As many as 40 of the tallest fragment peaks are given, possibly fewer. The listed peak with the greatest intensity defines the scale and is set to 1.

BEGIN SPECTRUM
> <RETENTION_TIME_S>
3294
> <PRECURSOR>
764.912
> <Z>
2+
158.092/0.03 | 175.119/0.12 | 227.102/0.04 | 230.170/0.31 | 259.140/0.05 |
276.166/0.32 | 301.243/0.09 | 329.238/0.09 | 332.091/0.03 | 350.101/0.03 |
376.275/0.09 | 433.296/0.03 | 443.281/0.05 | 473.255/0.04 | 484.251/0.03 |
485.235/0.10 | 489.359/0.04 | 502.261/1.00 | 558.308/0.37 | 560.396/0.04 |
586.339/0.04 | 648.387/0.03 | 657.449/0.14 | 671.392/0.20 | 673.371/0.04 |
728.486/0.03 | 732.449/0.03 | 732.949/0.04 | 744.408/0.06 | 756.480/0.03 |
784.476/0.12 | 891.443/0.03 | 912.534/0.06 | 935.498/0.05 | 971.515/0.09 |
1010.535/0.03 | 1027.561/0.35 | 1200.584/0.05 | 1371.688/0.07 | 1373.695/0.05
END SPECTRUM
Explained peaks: 158.092: y1-NH3, 175.119: y1, 227.102: int. PE, 230.170: cleaved tag, 259.140: y2-NH3, 276.166: y2, 301.243: a1, 329.238: b1, 443.281: b2, 484.251: y4-H2O, 485.235: y4-NH3, 502.261: y4, 558.308: b3, 671.392: b4, 756.480: a5, 784.476: b5, 912.534: b6, 971.515: y8, 1010.535: b7-NH3, 1027.561: b7, 1200.584: y10
Best match: (tmt)-VNDLIQDPETR (very strong)
Chemical formula: C62[13C]4H110N17[15N]O23
Calculated mass: 1527.8096 Da
Explained intensity: 80%
Bonds covered: 9 of 10
Organism: Drosophila melanogaster
Measured neutral mass: 1527.809 Da
Order not fixed by the main ion series: P8-E9

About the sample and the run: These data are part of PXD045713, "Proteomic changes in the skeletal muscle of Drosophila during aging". Species: Drosophila melanogaster. Experimental condition: run type: fraction series; strain: w1118; material: thorax (skeletal muscle), male; mixed conditions: age 1 week and 8 weeks; fraction: 10. Cleavage enzyme: trypsin. The fragmentation method was HCD, and the measurements were made on Orbitrap Fusion.